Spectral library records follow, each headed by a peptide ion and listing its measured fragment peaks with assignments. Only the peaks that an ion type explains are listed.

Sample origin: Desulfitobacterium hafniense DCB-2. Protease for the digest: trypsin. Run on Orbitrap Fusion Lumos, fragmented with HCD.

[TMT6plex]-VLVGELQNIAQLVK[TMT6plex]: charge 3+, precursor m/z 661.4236
101.0715:7 (imm. Q)
187.0723:4 (internal GE)
200.1040:8 (internal AQ)
200.1404:6 (internal NI-CO)
228.1356:4 (internal NI)
230.1715:17 (tag ion)
242.1513:9 (internal LQ)
243.1101:10 (internal QN)
329.2408:10 (b1+)
356.1949:4 (internal LQN)
376.2784:43 (y1+)
442.3257:19 (b2+)
475.3475:52 (y2+)
541.3947:30 (b3+)
588.4322:31 (y3+)
598.4169:16 (b4+)
698.4801:4 (y4-H2O+)
699.4646:17 (y4-NH3+)
716.4913:18 (y4+)
727.4597:100 (b5+)
787.5286:34 (y5+)
812.5491:5 (a6+)
840.5425:38 (b6+)
968.6033:22 (b7+)
1014.6565:4 (y7+)
1054.6527:4 (a8+)
1065.6235:4 (b8-NH3+)
1082.6461:26 (b8+)
ID confidence: almost certain, 99%

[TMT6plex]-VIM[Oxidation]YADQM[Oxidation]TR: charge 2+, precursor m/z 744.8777
112.0876:3 (imm. R-NH3)
136.0764:8 (imm. Y)
158.0932:9 (y1-NH3+)
175.1198:26 (y1+)
230.1714:100 (tag ion)
259.1415:16 (y2-NH3+)
276.1681:13 (y2+)
301.2454:43 (a1+)
329.2404:44 (b1+)
414.3302:26 (a2+)
442.3254:21 (b2+)
487.2651:36 (y4-CH4SO+)
525.3630:11 (b3-CH4SO+)
589.3607:3 (b3+)
688.4280:6 (b4-CH4SO+)
759.4640:6 (b5-CH4SO+)
836.3930:3 (y7-CH4SO+)
874.4922:19 (b6-CH4SO+)
ID confidence: almost certain, 98%

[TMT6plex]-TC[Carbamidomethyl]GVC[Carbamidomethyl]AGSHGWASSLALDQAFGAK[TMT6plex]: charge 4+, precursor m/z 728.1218
101.0714:5 (imm. Q)
110.0717:9 (imm. H)
120.0813:21 (imm. F)
157.1342:7 (internal LA-CO)
185.1293:5 (internal LA)
195.0884:3 (internal HG)
201.1244:3 (internal SL)
205.0981:3 (internal FG)
229.1192:6 (internal LD)
230.1712:15 (tag ion)
244.0939:14 (internal DQ)
300.1569:7 (internal ALD)
315.1316:5 (internal DQA)
357.1788:4 (internal LDQ)
376.2780:32 (y1+)
447.3158:25 (y2+)
504.3374:100 (y3+)
548.2726:6 (b3+)
571.2612:6 (b9-H2O++)
580.2661:13 (b9++)
608.7773:37 (b10++)
619.3472:3 (a4+)
647.3421:11 (b4+)
651.4064:77 (y4+)
701.8171:34 (b11++)
722.4440:25 (y5+)
737.3356:49 (b12++)
771.8468:30 (b13-H2O++)
780.8521:17 (b13++)
815.3631:58 (b14-H2O++)
824.3685:29 (b14++)
833.4776:4 (y6-NH3+)
850.5024:4 (y6+)
871.9056:34 (b15-H2O++)
878.4125:7 (b6+)
880.9104:16 (b15++)
907.4254:7 (b16-H2O++)
916.4293:45 (b16++)
935.4328:10 (b7+)
965.5306:6 (y7+)
994.4739:4 (a8+)
1004.4545:4 (b8-H2O+)
1022.4654:28 (b8+)
1030.4852:9 (b18++)
1131.5269:3 (a9+)
1159.5245:11 (b9+)
1216.5460:4 (b10+)
ID confidence: almost certain, 99%